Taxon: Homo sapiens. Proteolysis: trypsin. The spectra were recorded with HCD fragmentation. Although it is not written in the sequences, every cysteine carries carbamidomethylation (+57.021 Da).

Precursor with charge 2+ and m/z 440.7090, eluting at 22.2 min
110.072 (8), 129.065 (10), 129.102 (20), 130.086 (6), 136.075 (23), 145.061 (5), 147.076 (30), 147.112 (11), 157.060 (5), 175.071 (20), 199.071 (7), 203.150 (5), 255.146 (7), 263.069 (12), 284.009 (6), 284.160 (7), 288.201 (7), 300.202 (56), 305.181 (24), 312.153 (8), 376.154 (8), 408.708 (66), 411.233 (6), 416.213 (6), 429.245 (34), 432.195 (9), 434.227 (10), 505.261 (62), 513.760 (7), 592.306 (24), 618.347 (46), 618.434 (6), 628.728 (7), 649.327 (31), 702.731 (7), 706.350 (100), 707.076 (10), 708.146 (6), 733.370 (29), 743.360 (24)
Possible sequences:
  M[Oxidation]DLAESAK, probability 99%
PTMs: oxidation on M1
Elemental formula: C35H61N9O15S
Precursor mass error: +3.0 ppm
Share of listed intensity explained: 42%
Bonds covered: 6 of 7
Protein match: Elongator complex protein 4 (ELP4, Q96EB1)
Location: 399-406
Protein's organism: Homo sapiens
Order taken from the database: S6-A7
Labelled peaks:
mz,ion
147.11,y1
305.18,y3
434.23,y4
505.26,y5
618.35,y6
733.37,y7
263.07,b2
376.15,b3
129.10,y1-H2O
130.09,y1-NH3
416.21,y4-H2O
199.07,b2-CH4SO
312.15,b3-CH4SO
408.71,p-CH4SO²⁺
432.20,p-NH3²⁺